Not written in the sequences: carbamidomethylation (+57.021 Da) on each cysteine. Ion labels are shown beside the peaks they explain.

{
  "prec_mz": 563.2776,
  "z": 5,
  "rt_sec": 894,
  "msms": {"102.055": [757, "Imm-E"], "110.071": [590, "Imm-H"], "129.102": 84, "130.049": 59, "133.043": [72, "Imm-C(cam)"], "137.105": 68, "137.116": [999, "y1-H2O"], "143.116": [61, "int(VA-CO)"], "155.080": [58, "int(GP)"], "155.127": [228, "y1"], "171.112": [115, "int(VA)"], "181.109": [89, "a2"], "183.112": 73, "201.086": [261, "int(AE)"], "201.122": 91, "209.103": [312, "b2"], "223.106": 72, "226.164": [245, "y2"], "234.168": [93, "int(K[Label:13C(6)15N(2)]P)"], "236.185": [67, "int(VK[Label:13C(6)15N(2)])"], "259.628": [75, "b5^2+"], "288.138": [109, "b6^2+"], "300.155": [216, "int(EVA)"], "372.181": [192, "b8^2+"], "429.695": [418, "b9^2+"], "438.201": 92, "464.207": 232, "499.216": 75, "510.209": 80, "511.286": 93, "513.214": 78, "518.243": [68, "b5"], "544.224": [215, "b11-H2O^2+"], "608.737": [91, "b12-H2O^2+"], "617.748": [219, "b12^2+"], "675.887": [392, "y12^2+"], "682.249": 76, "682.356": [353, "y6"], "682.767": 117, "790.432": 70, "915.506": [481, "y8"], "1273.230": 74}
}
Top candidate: HAATHGPADCSEEVAEVK[Label:13C(6)15N(2)]PK[Label:13C(6)15N(2)]PETEAK[Label:13C(6)15N(2)] - 90%
Elemental formula: C99[13C]18H186N28[15N]6O43S; Monoisotopic mass: 2811.3560 Da; Explained intensity: 83%; Backbone bonds with an ion: 11 of 25; Source protein: Zinc finger protein 668 (ZNF668, Q96K58); Protein positions: 40-65; Protein's organism: Homo sapiens; Order not shown by the fragments: H1-A2, A3-H5, P7-A8, C10-E12, E13-V14, A15-K18, P19-K20, P21-E24

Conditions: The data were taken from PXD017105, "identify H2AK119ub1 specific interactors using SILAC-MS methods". Sample species: Homo sapiens. Sample details: strain: HEK293T; material: nuclear extract pull-down; extract: mononucleosome pull-down, in-gel digest; bait: H2AK119ub1 mononucleosome and unmodified H2A mononucleosome mixed. The sample was digested using trypsin. Instrument = Q Exactive; fragmentation = HCD.